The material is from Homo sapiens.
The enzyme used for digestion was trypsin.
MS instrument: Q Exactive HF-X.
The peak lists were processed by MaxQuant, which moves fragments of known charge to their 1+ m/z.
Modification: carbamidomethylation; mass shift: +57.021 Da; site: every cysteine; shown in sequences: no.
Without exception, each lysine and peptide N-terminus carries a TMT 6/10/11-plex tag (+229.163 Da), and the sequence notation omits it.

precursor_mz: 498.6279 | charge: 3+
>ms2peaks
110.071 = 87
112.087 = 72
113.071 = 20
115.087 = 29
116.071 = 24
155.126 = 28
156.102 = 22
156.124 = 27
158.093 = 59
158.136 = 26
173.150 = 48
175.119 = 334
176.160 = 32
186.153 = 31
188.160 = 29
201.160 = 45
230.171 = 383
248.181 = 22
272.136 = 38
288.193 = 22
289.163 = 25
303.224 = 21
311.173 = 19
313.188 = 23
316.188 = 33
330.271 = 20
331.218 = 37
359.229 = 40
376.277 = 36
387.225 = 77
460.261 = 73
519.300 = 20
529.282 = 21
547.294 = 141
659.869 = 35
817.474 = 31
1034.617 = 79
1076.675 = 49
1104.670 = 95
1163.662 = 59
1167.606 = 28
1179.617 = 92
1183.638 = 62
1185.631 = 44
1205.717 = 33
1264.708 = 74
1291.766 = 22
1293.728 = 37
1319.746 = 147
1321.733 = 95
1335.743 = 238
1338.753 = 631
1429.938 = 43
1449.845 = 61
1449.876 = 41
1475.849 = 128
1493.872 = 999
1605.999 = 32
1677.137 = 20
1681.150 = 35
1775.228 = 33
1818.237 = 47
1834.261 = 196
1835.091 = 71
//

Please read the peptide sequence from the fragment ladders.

The precursor appears at m/z 498.6279 with charge 3+; its neutral mass is 1492.862 Da.

y ions, from the C-terminus, starting at water plus a proton (19.018):
y1 175.119: +156.101 = R
y2 289.163: +114.044 = N
y? 1034.617: +745.454 = a stretch of undetermined residues
y? 1163.662: +129.045 = E
Subtracting the last y ion from MH+: 330.21 = T with the terminal +229.16

The b ladder begins at 1.007 (a proton) and is read from the N-terminus:
b1 331.218: +330.211 = T with the terminal +229.16
b2 460.261: +129.043 = E
b3 547.294: +87.033 = S
b? 1104.670: +557.376 = a stretch of undetermined residues
b? 1205.717: +101.047 = T
Remaining mass between the last b ion and MH+ - H2O: 270.14 = maybe N + R; order not shown

Result: TES[gap 557.376]TNR, incomplete where a mass is shown.

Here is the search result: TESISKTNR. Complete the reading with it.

- ISK(tmt): calculated 557.374, observed 557.376
The whole peptide comes to 1492.862 Da, against 1492.862 measured.

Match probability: 99%
Ion assignments: p at 1493.872; cleaved tag at 230.171; y(1) at 175.119; b(3) at 547.294; b(6) at 1104.670; y(7) at 1034.617; b(2) at 460.261; R-NH3 immonium at 112.087; y(8) at 1163.662; y(1)-NH3 at 158.093; a(6) at 1076.675; y(2)-NH3 at 272.136; b(1) at 331.218; b(7) at 1205.717; y(5)-NH3 at 817.474; y(2) at 289.163; a(1) at 303.224; b(3)-H2O at 529.282; a(3) at 519.300